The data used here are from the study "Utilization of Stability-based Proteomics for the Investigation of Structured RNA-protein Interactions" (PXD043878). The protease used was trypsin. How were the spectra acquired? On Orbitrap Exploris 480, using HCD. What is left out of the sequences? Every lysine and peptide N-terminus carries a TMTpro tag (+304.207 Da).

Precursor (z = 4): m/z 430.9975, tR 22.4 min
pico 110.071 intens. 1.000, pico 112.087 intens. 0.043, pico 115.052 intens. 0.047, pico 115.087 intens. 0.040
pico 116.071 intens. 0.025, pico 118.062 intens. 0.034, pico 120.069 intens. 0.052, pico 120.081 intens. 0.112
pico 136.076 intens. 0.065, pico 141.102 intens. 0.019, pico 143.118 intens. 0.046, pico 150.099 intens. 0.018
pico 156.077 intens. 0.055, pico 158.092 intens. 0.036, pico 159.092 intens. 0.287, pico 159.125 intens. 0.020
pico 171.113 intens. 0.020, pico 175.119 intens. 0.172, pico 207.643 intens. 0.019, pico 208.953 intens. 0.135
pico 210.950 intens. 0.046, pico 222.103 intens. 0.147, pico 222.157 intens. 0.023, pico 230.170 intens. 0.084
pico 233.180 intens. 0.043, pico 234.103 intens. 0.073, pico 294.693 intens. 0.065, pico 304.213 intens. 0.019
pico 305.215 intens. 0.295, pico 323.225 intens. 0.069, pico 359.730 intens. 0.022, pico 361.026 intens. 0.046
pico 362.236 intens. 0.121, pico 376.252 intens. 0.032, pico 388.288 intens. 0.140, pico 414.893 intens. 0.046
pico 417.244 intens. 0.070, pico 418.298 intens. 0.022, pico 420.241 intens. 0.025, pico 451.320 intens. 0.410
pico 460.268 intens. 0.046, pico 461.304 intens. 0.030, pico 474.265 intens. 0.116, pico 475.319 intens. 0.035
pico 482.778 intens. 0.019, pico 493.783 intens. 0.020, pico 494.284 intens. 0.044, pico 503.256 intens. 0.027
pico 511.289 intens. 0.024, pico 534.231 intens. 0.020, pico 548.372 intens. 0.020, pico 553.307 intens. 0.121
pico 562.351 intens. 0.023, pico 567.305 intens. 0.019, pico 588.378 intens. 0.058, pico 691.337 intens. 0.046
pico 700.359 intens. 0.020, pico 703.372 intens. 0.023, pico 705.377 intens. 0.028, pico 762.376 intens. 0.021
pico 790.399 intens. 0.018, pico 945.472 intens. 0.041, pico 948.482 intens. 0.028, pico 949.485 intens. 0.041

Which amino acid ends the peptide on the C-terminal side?
Lysine, symbol K.

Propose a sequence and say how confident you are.
GISRDNWHK
Confidence in the match: 99%

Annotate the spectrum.
- 110.07: immonium H
- 451.32: y1
- 305.22: cleaved tag
- 159.09: immonium W
- 362.24: b1
- 474.27: b6(2+)
- 417.24: b5(2+)
- 294.69: y2(2+)
- 588.38: y2
- 112.09: immonium R-NH3
- 475.32: b2
- 562.35: b3
- 359.73: b4(2+)
- 567.31: b7(2+)

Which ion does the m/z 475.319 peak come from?
The m/z 475.319 peak is b2, meaning the first 2 residues (GI), charge 1+.